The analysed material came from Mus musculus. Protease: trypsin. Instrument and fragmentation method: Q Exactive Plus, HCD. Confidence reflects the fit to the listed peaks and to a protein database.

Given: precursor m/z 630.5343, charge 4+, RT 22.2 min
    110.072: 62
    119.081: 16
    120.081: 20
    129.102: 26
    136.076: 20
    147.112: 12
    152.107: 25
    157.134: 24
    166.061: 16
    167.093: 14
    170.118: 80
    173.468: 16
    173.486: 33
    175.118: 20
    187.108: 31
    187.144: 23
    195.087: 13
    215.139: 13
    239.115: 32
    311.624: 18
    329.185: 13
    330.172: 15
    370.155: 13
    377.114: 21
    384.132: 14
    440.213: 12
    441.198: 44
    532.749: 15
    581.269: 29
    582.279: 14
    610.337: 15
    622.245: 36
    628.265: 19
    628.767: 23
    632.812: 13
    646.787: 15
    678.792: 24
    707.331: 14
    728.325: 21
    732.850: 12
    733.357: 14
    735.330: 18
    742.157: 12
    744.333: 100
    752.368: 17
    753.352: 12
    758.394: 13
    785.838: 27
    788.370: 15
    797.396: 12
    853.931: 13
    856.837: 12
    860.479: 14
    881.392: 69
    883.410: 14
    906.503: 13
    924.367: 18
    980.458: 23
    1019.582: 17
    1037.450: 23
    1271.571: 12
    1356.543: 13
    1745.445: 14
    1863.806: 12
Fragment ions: 110.072 imm H; 136.076 imm Y; 175.118 y1; 239.115 b2; 311.624 b5^2+; 370.155 b3; 377.114 int. TC[Carbamidomethyl]D; 384.132 int. MHD; 441.198 y6^2+; 532.749 b8^2+; 581.269 y4; 582.279 b9^2+; 622.245 b5; 628.265 y9^2+; 628.767 y9^2+ M+1; 632.812 b10^2+; 678.792 y10^2+; 707.331 a6; 728.325 y11^2+; 735.330 b6; 744.333 y5; 785.838 y12^2+; 881.392 y6; 980.458 y7; 1356.543 y10
Interpretation: THMHDLK[hydroxyisobutyryl]DVTC[Carbamidomethyl]DVHYENYR
ID confidence: 90%
Calculated monoisotopic mass: 2518.1005 Da
Precursor error: +3.0 ppm
Bond coverage: 13 of 18
Precursor neutral mass: 2518.108 Da